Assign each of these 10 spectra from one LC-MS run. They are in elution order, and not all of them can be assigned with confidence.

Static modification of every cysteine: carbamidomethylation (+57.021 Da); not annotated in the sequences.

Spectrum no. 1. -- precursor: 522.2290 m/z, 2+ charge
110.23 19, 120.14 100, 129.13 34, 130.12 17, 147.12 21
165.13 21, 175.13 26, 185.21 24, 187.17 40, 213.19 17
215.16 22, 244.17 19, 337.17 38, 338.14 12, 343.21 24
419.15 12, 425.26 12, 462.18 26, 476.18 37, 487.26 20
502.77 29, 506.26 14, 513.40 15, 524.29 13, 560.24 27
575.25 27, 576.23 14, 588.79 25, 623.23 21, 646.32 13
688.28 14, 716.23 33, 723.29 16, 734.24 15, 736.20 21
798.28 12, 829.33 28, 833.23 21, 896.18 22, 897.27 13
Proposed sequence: FCDDYPVK (confidence 99%)
PTMs: only the fixed ones | Precursor error: +0.4 ppm | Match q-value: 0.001
Matched peaks: 147.12 is y1, 343.21 is y3, 506.26 is y4, 736.20 is y6, 896.18 is y7, 798.28 is b6, 129.13 is y1-H2O, 513.40 is p-H2O^2+

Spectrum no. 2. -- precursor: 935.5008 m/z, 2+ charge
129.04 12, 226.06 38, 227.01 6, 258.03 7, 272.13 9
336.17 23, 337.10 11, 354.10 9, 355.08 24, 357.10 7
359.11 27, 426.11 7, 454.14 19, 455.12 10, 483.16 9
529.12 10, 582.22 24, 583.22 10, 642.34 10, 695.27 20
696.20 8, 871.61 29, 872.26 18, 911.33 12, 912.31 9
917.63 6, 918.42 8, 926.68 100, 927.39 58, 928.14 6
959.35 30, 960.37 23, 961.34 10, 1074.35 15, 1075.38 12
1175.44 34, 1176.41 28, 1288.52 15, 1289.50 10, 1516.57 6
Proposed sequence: KPQEVITDSTEIAVSPR (confidence 99%)
PTMs: none | Precursor error: +1.4 ppm | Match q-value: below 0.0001
Matched peaks: 272.13 is y2, 359.11 is y3, 529.12 is y5, 642.34 is y6, 872.26 is y8, 959.35 is y9, 1074.35 is y10, 1175.44 is y11, 1288.52 is y12, 1516.57 is y14, 871.61 is y16^2+, 226.06 is b2, 354.10 is b3, 483.16 is b4, 582.22 is b5, 695.27 is b6, 911.33 is b8, 336.17 is b3-H2O, 926.68 is p-H2O^2+, 927.39 is p-NH3^2+, 583.22 is b5 iso1, 696.20 is b6 iso1, 912.31 is b8 iso1, 960.37 is y9 iso1, 1075.38 is y10 iso1, 1176.41 is y11 iso1, 1289.50 is y12 iso1

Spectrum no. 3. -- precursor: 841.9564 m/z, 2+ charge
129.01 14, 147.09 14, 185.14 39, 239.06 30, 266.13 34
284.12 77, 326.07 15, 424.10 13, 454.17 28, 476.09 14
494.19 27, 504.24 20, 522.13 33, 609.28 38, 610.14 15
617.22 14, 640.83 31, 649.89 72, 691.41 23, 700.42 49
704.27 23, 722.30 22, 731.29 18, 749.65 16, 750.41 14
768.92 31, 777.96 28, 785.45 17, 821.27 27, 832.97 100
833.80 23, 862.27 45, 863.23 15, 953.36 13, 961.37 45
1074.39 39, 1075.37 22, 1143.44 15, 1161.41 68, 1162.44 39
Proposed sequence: LAVTHSLVMNYGLHK (confidence 99%)
PTMs: none | Precursor error: +0.5 ppm | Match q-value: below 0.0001
Matched peaks: 147.09 is y1, 454.17 is y4, 617.22 is y5, 731.29 is y6, 862.27 is y7, 961.37 is y8, 1074.39 is y9, 1161.41 is y10, 649.89 is y11^2+, 749.65 is y13^2+, 785.45 is y14^2+, 185.14 is b2, 522.13 is b5, 609.28 is b6, 722.30 is b7, 821.27 is b8, 768.92 is b14^2+, 129.01 is y1-H2O, 1143.44 is y10-H2O, 504.24 is b5-H2O, 704.27 is b7-H2O, 494.19 is a5, 266.13 is y2-H2O or b3-H2O, 284.12 is y2 or b3, 691.41 is y12-H2O^2+ or b13-H2O^2+, 700.42 is y12^2+ or b13^2+, 832.97 is p-H2O^2+, 610.14 is b6 iso1, 863.23 is y7 iso1, 1075.37 is y9 iso1, 1162.44 is y10 iso1

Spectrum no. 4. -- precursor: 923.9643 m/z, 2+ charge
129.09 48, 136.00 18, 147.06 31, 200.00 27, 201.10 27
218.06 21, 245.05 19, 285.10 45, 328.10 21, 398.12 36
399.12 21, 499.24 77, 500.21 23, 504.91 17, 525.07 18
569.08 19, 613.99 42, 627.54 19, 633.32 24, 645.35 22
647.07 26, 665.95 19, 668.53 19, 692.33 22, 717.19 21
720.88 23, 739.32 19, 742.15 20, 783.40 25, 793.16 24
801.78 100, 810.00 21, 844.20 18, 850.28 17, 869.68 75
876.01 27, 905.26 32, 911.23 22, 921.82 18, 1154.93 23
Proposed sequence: [+42.0106]-SDPGSAGYNITKDPALAK (confidence 90%)
PTMs: acetylation on the N-terminus | Precursor error: +1.7 ppm | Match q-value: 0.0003
Matched peaks: 147.06 is y1, 218.06 is y2, 499.24 is y5, 801.78 is y16^2+, 245.05 is b2, 399.12 is b4, 613.99 is b7, 129.09 is y1-H2O, 200.00 is y2-H2O, 136.00 is immonium Y, 500.21 is y5 iso1

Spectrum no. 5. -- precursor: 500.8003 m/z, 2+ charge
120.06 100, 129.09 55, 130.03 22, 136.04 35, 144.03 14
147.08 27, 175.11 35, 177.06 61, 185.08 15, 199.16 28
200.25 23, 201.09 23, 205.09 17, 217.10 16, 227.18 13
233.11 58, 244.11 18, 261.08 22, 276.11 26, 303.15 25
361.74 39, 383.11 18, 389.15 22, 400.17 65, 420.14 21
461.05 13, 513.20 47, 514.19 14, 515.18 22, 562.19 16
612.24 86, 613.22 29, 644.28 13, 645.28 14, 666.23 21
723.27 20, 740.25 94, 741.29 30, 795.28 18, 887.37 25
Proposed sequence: IFQVLPQR (confidence 99%)
PTMs: none | Precursor error: -0.5 ppm | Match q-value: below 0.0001
Matched peaks: 175.11 is y1, 303.15 is y2, 400.17 is y3, 513.20 is y4, 612.24 is y5, 740.25 is y6, 887.37 is y7, 261.08 is b2, 389.15 is b3, 383.11 is y3-NH3, 244.11 is b2-NH3, 233.11 is a2, 120.06 is immonium F, 514.19 is y4 iso1, 613.22 is y5 iso1, 741.29 is y6 iso1

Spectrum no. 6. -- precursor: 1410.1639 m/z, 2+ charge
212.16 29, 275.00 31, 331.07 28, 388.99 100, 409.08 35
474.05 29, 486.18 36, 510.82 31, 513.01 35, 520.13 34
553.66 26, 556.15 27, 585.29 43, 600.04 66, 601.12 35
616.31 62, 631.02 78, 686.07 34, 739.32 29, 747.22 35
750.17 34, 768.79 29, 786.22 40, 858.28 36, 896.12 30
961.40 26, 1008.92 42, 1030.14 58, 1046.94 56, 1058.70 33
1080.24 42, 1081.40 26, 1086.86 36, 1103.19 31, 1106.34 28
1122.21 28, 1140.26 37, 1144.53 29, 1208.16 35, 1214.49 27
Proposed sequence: INCEVIGCSTDSQFTHLAWINTPR (confidence 60%)
Matched peaks: 600.04 is y5, 616.31 is b5, 1106.34 is a10, 786.22 is y6 or b7, 601.12 is y5 iso1

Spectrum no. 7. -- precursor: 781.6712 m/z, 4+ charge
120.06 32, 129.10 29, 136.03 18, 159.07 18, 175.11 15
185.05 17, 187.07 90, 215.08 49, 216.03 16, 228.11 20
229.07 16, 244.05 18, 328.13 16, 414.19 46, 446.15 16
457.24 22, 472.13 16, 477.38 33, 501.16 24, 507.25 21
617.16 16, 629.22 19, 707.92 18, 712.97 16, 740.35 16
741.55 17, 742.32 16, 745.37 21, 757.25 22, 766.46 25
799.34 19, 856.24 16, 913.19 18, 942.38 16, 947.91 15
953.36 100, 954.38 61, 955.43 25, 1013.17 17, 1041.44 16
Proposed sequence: TISGTQTVATAVGNLATISQQQPVQQSPLGK (confidence 90%)
PTMs: none | Precursor error: -0.5 ppm | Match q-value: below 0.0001
Matched peaks: 159.07 is y3^2+, 414.19 is y4, 501.16 is y5, 629.22 is y6, 757.25 is y7, 856.24 is y8, 953.36 is y9, 477.38 is y9^2+, 712.97 is y13^2+, 215.08 is b2, 707.92 is b15^2+, 740.35 is y7-NH3, 942.38 is b10-H2O, 187.07 is a2, 954.38 is y9 iso1

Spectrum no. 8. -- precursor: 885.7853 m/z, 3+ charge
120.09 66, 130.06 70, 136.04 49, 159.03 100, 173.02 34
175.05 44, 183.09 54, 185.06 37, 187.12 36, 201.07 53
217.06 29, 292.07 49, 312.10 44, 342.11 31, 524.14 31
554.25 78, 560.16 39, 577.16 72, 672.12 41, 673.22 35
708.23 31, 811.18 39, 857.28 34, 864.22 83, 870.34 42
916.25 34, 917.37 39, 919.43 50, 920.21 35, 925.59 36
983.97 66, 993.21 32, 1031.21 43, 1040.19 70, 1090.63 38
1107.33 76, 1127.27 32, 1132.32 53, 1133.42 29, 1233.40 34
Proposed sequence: EAESCIDLLVIVLDTNPSQHFVR (confidence 90%)
PTMs: only the fixed ones | Precursor error: -1.3 ppm | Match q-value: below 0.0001
Matched peaks: 175.05 is y1, 870.34 is y7, 983.97 is y17^2+, 1040.19 is y18^2+, 201.07 is b2, 577.16 is b5, 312.10 is b3-H2O, 173.02 is a2, 672.12 is b12^2+ or b6-H2O, 120.09 is immonium F

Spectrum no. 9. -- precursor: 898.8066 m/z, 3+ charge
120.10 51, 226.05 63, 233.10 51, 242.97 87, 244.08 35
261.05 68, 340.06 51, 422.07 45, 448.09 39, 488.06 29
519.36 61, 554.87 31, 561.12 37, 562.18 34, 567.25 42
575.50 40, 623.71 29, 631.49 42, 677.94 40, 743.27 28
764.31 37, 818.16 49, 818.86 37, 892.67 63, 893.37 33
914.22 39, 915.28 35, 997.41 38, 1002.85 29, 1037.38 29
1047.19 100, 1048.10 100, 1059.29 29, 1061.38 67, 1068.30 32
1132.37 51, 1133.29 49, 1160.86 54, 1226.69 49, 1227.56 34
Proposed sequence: QNPQNLTQILEAVIAFGNAHLM[+15.9949]QK (confidence 90%)
PTMs: oxidation on M22 | Precursor error: +0.8 ppm | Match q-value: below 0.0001
Matched peaks: 422.07 is y3, 743.27 is y6, 914.22 is y8, 1061.38 is y9, 1132.37 is y10, 623.71 is y11^2+, 1226.69 is y22^2+, 818.16 is y22^3+, 242.97 is b2, 340.06 is b3, 1037.38 is b9, 1002.85 is b19-H2O^2+, 892.67 is p-H2O^3+, 120.10 is immonium F

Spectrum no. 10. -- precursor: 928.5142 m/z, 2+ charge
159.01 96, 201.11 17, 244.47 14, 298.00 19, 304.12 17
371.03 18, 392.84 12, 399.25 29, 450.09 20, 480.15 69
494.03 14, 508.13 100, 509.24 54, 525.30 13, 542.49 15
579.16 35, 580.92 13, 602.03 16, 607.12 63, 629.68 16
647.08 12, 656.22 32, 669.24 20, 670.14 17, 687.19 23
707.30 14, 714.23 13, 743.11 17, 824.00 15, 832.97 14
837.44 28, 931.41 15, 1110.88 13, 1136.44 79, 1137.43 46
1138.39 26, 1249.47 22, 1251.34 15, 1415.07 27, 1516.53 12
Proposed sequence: [-17.0265]-QPLWVLPLYSLLSSEK (confidence 65%)
Matched peaks: 450.09 is y4, 1136.44 is y10, 1249.47 is y11, 508.13 is b4, 607.12 is b5, 304.12 is b3-H2O, 480.15 is a4, 579.16 is a5, 159.01 is immonium W, 1137.43 is y10 iso1

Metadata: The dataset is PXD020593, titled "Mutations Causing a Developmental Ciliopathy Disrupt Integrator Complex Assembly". The study covers Drosophila melanogaster and Homo sapiens. Nuclear extracts, anti-FLAG agarose immunoprecipitation, S-Trap digestion with trypsin; nanoLC-MS/MS on C18 PepMap column, Orbitrap Fusion, positive mode top-speed DDA with ion-trap CID MS/MS, label free. Conditions of this sample: strain: S2. The protease used was trypsin. Instrument for these spectra: Orbitrap Fusion. Low-resolution MS/MS; allow 0.5 m/z on fragment masses.